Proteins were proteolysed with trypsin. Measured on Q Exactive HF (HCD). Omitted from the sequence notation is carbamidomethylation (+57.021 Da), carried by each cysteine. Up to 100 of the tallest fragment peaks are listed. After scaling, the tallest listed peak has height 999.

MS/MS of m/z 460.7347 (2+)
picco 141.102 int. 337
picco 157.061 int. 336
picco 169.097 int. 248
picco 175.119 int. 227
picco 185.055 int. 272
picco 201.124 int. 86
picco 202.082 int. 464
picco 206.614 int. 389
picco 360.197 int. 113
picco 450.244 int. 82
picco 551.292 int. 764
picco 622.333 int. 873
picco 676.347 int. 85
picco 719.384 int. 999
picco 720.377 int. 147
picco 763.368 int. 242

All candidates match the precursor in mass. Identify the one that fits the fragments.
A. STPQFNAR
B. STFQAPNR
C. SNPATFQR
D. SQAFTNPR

C; SNPATFQR. Matched b and y ions stand at 2 for A, 1 for B, 7 for C and 1 for D.

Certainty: 0.99
Peak labels: 175.119 y1; 450.244 y3; 551.292 y4; 622.333 y5; 719.384 y6; 360.197 y6++; 202.082 b2; 185.055 b2-NH3; 141.102 internal PA-CO; 169.097 internal PA